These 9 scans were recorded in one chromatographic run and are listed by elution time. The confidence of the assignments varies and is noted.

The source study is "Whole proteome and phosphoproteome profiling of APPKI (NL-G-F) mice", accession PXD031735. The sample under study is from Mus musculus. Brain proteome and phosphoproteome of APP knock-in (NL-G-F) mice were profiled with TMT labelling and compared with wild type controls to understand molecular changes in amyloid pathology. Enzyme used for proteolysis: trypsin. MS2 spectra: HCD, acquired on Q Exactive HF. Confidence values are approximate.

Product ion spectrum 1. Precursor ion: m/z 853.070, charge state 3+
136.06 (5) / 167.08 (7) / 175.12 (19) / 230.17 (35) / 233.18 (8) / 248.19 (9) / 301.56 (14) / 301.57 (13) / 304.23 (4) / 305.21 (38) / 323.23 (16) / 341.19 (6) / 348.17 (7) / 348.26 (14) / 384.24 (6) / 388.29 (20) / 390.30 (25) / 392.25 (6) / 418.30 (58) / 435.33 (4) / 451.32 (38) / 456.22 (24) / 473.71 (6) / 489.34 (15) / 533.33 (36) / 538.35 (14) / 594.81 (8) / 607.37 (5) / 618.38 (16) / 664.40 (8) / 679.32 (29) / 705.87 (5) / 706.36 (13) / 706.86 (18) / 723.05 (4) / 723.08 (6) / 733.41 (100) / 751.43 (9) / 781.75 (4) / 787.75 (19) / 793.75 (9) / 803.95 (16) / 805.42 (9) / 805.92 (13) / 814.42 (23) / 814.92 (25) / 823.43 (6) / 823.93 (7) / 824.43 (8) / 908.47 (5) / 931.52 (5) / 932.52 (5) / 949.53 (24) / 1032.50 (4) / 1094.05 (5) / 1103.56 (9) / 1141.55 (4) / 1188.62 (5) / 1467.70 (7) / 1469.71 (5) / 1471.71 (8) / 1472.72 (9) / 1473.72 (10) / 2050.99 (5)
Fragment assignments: y1 at 451.32, y2 at 538.35, b1 at 418.30, b2 at 489.34, b3 at 618.38, b4 at 733.41, b8 at 1188.62, b8 2+ at 594.81, y3-H3PO4 at 607.37, y4-H3PO4 at 664.40, y5-H3PO4 at 751.43, y7-H3PO4 at 949.53, b11-H3PO4 2+ at 706.36, b13-H3PO4 2+ at 805.42, a1 at 390.30, internal-PSR at 341.19, internal-DPSR at 456.22, intact tag at 305.21, b11-H3PO4 2+ isotope at 706.86, b13-H3PO4 2+ isotope at 805.92
Candidates, best first:
  (tmtpro)-IAEDPSRDGPS(ph)PTSGS(ph)SK(tmtpro) as its M+1 isotope (prob. 85%)
  (tmtpro)-IAEDPSRDGPS(ph)PTS(ph)GSSK(tmtpro) as its M+1 isotope (prob. 10%)
The peaks do not settle the modification site.
Modified residues: a TMTpro tag on the N-terminus, phosphorylation on S11, phosphorylation on S16 and a TMTpro tag on K18

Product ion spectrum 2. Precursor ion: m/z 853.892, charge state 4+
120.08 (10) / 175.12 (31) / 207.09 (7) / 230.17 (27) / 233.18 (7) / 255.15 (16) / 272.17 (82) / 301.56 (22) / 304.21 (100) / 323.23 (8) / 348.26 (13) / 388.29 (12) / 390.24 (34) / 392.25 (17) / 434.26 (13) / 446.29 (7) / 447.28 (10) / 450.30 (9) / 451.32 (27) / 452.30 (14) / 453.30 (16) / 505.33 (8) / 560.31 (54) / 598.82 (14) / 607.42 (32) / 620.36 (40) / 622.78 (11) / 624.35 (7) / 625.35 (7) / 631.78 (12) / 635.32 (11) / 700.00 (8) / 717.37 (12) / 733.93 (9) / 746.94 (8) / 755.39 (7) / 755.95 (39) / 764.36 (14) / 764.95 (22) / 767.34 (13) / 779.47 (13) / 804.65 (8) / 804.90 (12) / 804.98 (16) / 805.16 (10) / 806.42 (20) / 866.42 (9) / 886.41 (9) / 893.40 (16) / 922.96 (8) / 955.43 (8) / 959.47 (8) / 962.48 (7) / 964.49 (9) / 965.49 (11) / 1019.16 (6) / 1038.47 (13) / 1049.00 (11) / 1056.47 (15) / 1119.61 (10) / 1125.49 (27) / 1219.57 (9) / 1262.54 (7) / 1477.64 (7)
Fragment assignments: y1 at 175.12, y2 at 607.42, y2 2+ at 304.21, y4 at 779.47, y4 2+ at 390.24, y8 at 1119.61, y8 2+ at 560.31, b1 at 392.25, b2 at 505.33, b3 at 620.36, b5 at 806.42, b8 2+ at 598.82, b11-H3PO4 2+ at 717.37, F immonium at 120.08
Candidates, best first:
  (tmtpro)-SLDGEFSRPAS(ph)VS(ph)ENHDAGPDGDK(tmtpro)R as its M+1 isotope (prob. 50%)
  (tmtpro)-SLDGEFSRPAS(ph)VS(ph)EN(deam)HDAGPDGDK(tmtpro)R (prob. 30%)
  (tmtpro)-SLDGEFS(ph)RPASVS(ph)ENHDAGPDGDK(tmtpro)R as its M+1 isotope (prob. 5%)

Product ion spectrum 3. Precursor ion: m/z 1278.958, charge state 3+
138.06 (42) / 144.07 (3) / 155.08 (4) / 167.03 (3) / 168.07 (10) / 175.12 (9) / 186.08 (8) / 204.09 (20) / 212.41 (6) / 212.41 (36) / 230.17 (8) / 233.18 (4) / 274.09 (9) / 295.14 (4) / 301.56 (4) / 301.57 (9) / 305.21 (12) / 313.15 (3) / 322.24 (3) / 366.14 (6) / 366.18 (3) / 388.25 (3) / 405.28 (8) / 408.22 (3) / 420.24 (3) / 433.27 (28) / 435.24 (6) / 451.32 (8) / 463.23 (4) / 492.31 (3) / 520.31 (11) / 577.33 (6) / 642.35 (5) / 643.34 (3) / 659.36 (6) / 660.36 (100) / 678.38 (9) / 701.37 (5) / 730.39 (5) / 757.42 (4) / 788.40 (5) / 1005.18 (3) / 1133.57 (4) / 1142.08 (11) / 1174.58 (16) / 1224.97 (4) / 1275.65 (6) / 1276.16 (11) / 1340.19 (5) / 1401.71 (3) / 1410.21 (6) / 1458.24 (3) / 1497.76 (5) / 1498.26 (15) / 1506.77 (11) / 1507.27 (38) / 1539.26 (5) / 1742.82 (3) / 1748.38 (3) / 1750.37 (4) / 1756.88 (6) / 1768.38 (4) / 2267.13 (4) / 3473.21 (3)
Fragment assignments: y1 at 175.12, y7 at 701.37, y8 at 788.40, y12 at 1174.58, y25 2+ at 1142.08, y28 2+ at 1275.65, b1 at 433.27, b2 at 520.31, b3 at 577.33, y25-NH3 2+ at 1133.57, b4-H3PO4 at 660.36, b5-H3PO4 at 757.42, a1 at 405.28, a2 at 492.31, internal-PGAS at 313.15, intact tag at 305.21, y28 2+ isotope at 1276.16
Candidates, best first:
  (tmtpro)-QSGT(ph)PPGM(ox)GAPGIPGASIVGGAGGREPSTTSGGGQLNR as its M+1 isotope (prob. 75%)
  (tmtpro)-QSGTPPGM(ox)GAPGIPGAS(ph)IVGGAGGREPSTTSGGGQLNR as its M+1 isotope (prob. 15%)
The peaks do not settle the modification site.

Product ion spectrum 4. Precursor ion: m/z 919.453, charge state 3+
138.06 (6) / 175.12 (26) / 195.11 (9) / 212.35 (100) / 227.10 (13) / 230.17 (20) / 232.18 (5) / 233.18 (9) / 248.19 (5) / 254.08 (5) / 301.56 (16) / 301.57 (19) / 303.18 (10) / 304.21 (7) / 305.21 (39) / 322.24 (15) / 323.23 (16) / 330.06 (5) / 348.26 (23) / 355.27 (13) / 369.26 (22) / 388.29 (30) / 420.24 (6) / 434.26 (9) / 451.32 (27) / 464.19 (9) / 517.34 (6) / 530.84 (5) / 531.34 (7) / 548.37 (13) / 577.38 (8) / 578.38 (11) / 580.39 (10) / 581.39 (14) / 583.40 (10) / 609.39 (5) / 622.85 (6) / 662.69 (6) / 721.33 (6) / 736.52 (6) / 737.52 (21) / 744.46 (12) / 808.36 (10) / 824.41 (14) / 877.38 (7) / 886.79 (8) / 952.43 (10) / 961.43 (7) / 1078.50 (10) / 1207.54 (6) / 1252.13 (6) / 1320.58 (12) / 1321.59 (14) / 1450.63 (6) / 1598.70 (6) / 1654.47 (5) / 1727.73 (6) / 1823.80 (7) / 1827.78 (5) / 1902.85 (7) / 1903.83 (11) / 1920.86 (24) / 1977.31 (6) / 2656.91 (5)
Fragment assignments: y1 at 175.12, y2 at 303.18, y3 at 464.19, y6 at 721.33, y7 at 808.36, b1 at 737.52, b1 2+ at 369.26, b4 2+ at 530.84, y8-H3PO4 at 877.38, y13-H3PO4 at 1320.58, intact tag at 305.21, b4 2+ isotope at 531.34, y13-H3PO4 isotope at 1321.59
Candidates, best first:
  [+304.2071]-K[+304.2071]PPEFEGGESLS[+79.9663]SGSLC[+58.0055]QR as its M+2 isotope (prob. 70%)
  [+304.2071]-K[+304.2071]PPEFEGGES[+79.9663]LSSGSLC[+58.0055]QR as its M+2 isotope (prob. 15%)
The peaks do not settle the modification site.

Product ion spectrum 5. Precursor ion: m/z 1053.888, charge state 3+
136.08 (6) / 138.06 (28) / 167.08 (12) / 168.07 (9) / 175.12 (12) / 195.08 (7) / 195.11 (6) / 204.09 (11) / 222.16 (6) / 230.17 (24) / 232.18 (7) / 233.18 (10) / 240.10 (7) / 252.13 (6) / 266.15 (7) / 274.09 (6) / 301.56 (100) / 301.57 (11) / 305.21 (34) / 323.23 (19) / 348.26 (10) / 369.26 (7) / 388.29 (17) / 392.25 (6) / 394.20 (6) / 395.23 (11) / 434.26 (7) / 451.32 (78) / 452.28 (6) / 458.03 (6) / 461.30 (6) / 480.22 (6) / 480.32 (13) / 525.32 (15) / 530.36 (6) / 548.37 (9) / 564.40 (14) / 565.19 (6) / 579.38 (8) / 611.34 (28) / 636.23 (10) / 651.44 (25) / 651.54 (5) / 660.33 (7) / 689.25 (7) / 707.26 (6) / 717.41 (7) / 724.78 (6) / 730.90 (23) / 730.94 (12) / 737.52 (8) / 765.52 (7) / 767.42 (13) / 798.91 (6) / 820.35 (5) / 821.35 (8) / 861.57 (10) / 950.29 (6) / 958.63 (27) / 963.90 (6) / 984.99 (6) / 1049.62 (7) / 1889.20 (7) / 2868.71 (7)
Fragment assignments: y1 at 451.32, y2 at 564.40, y3 at 651.44, y5 at 861.57, y6 at 958.63, b1 at 737.52, b1 2+ at 369.26, b7 2+ at 660.33, b5-H3PO4 at 1049.62, b5-H3PO4 2+ at 525.32, b7-H3PO4 2+ at 611.34, b10-H3PO4 2+ at 798.91, internal-PPIS at 395.23, intact tag at 305.21
Candidates, best first:
  (tmtpro)-K(tmtpro)AGS(ph)DGDIM(ox)DSSTETPPISIK(tmtpro) as its M+2 isotope (prob. 90%)
Modified residues: a TMTpro tag on the N-terminus, a TMTpro tag on K1, phosphorylation on S4, oxidation on M9 and a TMTpro tag on K21

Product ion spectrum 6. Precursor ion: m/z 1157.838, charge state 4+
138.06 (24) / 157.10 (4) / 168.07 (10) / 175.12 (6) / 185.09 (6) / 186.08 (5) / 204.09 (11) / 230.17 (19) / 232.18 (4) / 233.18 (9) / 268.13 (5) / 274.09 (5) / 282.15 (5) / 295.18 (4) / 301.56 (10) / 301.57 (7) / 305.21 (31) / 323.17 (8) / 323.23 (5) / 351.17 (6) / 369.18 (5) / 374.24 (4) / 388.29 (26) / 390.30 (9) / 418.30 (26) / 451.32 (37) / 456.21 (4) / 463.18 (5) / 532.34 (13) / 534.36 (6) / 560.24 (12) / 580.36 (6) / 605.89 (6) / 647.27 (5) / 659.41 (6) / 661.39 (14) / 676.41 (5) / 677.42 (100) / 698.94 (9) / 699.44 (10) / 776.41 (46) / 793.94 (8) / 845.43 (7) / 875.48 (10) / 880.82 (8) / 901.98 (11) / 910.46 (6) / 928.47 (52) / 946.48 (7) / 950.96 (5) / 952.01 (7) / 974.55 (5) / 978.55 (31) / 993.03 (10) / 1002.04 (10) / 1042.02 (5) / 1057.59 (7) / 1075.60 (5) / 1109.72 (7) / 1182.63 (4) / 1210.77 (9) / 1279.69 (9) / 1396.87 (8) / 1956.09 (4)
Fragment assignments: y1 at 451.32, y2 at 580.36, y3 at 677.42, y4 at 1109.72, y5 at 1210.77, y5 2+ at 605.89, y7 at 1396.87, y7 2+ at 698.94, y12 at 1956.09, y12 2+ at 978.55, b1 at 418.30, b2 at 532.34, b3 at 661.39, b4 at 776.41, y3-H2O at 659.41, b5-H3PO4 at 845.43, b6-H3PO4 at 946.48, b11-H2O 2+ at 950.96, a1 at 390.30, internal-PS-CO at 157.10, internal-PS at 185.09, internal-SPP at 282.15, internal-SPPS at 369.18, internal-PSYD at 463.18, internal-K(tmtpro)T at 534.36, internal-PPSYD at 560.24, internal-PPSYDS at 647.27, internal-PEK(tmtpro)TD at 875.48, internal-PEK(tmtpro)TDV at 974.55, intact tag at 305.21, y7 2+ isotope at 699.44
Candidates, best first:
  (tmtpro)-LNEN(deam)S(ph)TPEK(tmtpro)TDVT(ph)PSTTSPPSYDSVTK(tmtpro)PEK(tmtpro) as its M+1 isotope (prob. 90%)
Modified residues: a TMTpro tag on the N-terminus, deamidation on N4, phosphorylation on S5, a TMTpro tag on K9, phosphorylation on T13, a TMTpro tag on K27 and a TMTpro tag on K30

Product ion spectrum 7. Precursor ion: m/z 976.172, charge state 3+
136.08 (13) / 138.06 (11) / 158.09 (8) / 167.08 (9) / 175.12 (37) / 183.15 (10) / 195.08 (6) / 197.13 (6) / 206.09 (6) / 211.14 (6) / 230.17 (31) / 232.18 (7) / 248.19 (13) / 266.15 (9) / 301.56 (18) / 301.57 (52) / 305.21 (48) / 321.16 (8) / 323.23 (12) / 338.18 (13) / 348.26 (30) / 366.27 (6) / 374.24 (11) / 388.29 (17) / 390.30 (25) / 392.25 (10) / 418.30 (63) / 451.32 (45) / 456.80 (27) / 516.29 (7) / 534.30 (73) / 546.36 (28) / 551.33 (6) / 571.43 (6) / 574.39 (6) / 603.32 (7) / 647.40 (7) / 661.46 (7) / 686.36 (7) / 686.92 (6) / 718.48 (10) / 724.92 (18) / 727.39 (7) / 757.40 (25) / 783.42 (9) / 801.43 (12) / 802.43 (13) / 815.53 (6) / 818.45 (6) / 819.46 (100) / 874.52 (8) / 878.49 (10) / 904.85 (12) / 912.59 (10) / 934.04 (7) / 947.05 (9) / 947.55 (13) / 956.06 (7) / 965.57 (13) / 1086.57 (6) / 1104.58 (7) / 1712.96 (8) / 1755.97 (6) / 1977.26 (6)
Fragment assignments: y1 at 175.12, y2 at 338.18, y4 at 534.30, b1 at 418.30, b2 at 546.36, b3 at 647.40, b5 at 819.46, b8 at 1104.58, y1-NH3 at 158.09, y2-NH3 at 321.16, y4-H2O at 516.29, y5-H3PO4 at 603.32, b5-NH3 at 802.43, b8-H2O at 1086.57, a1 at 390.30, internal-PI-CO at 183.15, internal-PV at 197.13, internal-PI at 211.14, Y immonium at 136.08, intact tag at 305.21
Candidates, best first:
  (tmtpro)-LQTGDPTSPIK(tmtpro)LS(ph)PTS(ph)PVYR as its M+1 isotope (prob. 95%)
Modified residues: a TMTpro tag on the N-terminus, a TMTpro tag on K11, phosphorylation on S13 and phosphorylation on S16

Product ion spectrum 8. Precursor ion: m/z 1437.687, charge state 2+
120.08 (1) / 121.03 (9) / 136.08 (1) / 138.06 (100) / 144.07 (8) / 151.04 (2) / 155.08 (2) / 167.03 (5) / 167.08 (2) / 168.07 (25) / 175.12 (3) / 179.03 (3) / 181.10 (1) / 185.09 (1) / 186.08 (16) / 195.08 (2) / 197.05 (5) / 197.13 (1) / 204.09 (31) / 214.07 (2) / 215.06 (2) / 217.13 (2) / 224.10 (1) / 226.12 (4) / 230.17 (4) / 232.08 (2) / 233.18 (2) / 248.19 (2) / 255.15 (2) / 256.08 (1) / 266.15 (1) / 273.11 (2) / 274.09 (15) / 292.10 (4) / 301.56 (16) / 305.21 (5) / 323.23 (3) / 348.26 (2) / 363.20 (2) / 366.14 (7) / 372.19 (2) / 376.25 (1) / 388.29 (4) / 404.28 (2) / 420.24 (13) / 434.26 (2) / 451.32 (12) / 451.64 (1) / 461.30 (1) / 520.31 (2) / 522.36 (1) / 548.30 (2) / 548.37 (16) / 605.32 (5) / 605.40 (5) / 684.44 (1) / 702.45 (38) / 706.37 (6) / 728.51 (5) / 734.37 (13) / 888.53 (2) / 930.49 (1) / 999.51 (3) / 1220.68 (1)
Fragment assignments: y1 at 451.32, y2 at 548.37, y3 at 605.40, y4 at 702.45, y5 at 888.53, b1 at 420.24, b2 at 548.30, b3 at 605.32, b4 at 734.37, b6 at 930.49, y4-H2O at 684.44, b7-H3PO4 at 999.51, a2 at 520.31, a4 at 706.37, F immonium at 120.08, intact tag at 305.21
Candidates, best first:
  (tmtpro)-DQGEPVS(ph)PSEDEPFSWPGPK(tmtpro) as its M+1 isotope (prob. 65%)
  (tmtpro)-DQGEPVSPSEDEPFS(ph)WPGPK(tmtpro) as its M+1 isotope (prob. 30%)
  (tmtpro)-DQGEPVSPS(ph)EDEPFSWPGPK(tmtpro) as its M+1 isotope (prob. 5%)
The peaks do not settle the modification site.

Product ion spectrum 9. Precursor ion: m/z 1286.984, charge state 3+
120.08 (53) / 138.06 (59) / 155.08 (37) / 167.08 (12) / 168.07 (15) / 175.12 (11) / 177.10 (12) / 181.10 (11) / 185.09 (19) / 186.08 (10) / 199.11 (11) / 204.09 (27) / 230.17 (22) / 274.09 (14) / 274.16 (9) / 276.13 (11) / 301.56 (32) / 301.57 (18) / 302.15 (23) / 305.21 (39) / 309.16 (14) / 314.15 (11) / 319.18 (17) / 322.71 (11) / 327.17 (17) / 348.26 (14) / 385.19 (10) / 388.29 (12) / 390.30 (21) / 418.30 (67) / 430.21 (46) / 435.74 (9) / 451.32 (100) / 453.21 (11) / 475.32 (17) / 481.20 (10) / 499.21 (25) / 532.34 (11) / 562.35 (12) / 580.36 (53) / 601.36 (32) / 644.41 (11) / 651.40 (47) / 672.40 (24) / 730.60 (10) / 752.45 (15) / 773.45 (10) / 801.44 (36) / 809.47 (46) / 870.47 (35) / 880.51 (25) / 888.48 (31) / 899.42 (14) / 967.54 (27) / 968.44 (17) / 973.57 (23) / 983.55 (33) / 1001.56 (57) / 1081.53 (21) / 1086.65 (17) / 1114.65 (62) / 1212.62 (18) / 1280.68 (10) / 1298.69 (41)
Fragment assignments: y1 at 451.32, y2 at 580.36, y3 at 651.40, y4 at 752.45, y5 at 809.47, y6 at 880.51, y7 at 967.54, y10 at 1298.69, b1 at 418.30, b2 at 475.32, b3 at 532.34, b6 at 899.42, b9 at 1212.62, y2-H2O at 562.35, y10-H2O at 1280.68, b4-H3PO4 at 601.36, b5-H3PO4 at 672.40, b6-H3PO4 at 801.44, b7-H3PO4 at 888.48, b7-H2O at 968.44, b8-H3PO4 at 1001.56, b8-H2O at 1081.53, b9-H3PO4 at 1114.65, a1 at 390.30, internal-PG at 155.08, internal-PS-H2O at 167.08, internal-PT-H2O at 181.10, internal-PS at 185.09, internal-PT at 199.11, internal-FQ at 276.13, internal-PGF at 302.15, internal-QPT-H2O at 309.16, internal-QPT at 327.17, internal-PGFQ at 430.21, internal-PTQGD at 499.21, F immonium at 120.08, intact tag at 305.21
Candidates, best first:
  (tmtpro)-LGGS(ph)AESLIPGFQPTQGDAFTTPSFSAGTAEK(tmtpro) as its M+1 isotope (prob. 99%)
Modified residues: a TMTpro tag on the N-terminus, phosphorylation on S4 and a TMTpro tag on K32